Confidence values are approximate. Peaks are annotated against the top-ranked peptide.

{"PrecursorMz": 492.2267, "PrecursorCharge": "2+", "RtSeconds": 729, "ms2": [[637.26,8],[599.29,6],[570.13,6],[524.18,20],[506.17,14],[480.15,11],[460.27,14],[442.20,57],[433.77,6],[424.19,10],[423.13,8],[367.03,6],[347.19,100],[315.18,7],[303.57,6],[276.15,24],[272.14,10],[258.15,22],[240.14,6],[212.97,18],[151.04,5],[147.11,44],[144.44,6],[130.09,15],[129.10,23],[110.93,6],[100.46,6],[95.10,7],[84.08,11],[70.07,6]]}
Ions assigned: 147.11: y1 +K, 276.15: y2 +E, 347.19: y3 +A, 460.27: y4 +L, 272.14: b2 +DR, 423.13: b3 +C(triox), 524.18: b4 +T, 637.26: b5 +L, 129.10: y1-18, 130.09: y1-17, 258.15: y2-18, 506.17: b4-18, 84.08: immonium K-17
Putative peptide: DRC(triox)TLAEK
Certainty: 90%
Next best: none found
Chemical formula: C37H66N12O17S | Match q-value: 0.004 | Protein: Cofilin-1 (CFL1, Q5E9F7) | Location: 145-152 | Protein's organism: Bos taurus

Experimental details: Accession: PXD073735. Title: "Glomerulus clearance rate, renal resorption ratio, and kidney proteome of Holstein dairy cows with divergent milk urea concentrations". The sample material stems from Bos taurus. The peptides come from proteins digested with trypsin. The peptides were measured on Q Exactive HF.